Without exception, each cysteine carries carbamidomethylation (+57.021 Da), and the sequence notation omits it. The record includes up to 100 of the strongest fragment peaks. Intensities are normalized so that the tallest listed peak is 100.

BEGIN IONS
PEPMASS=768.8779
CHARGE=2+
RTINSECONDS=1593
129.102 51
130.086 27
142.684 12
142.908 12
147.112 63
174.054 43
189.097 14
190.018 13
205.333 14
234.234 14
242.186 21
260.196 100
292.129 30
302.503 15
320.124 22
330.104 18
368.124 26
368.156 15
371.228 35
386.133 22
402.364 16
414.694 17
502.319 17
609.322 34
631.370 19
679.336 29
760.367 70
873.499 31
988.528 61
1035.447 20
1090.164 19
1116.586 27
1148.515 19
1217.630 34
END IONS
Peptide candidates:
  W(diox)TTQDNKEIELK - good
Mods: dioxidation on W1
Share of listed intensity explained: 70%
Cleavages seen: 9 of 11
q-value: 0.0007
Protein: Electron transport protein SCO1/SenC (Fjoh_2416, A5FH72)
Taxon: Flavobacterium johnsoniae
Observed mass: 1535.741 Da
Ion assignments:
| m/z | ion |
|---|---|
| 260.196 | y2 |
| 760.367 | precursor-NH3^2 |
| 147.112 | y1 |
| 988.528 | y8 |
| 129.102 | y1-H2O |
| 371.228 | y3-H2O |
| 1217.630 | y10 |
| 609.322 | y10^2 |
| 873.499 | y7 |
| 292.129 | a2 |
| 130.086 | y1-NH3 |
| 1116.586 | y9 |
| 320.124 | b2 |
| 242.186 | y2-H2O |
| 1035.447 | b8 |
| 1148.515 | b9 |
| 631.370 | y5 |
| 502.319 | y4 |

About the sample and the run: The material is from Flavobacterium johnsoniae UW101. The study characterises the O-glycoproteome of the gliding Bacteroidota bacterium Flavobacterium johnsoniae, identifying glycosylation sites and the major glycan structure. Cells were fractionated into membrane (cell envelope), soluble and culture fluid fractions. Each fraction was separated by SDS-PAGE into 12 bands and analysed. Cells fractionated into membrane, soluble and culture fluid; SDS-PAGE, 12 gel bands excised, in-gel trypsin digestion; label-free LC-MS/MS on Orbitrap Fusion Lumos. Sample conditions: strain: UW101; extract: SDS-PAGE gel bands, trypsin digest. The proteins underwent trypsin digestion. Analysis was carried out on Orbitrap Fusion Lumos.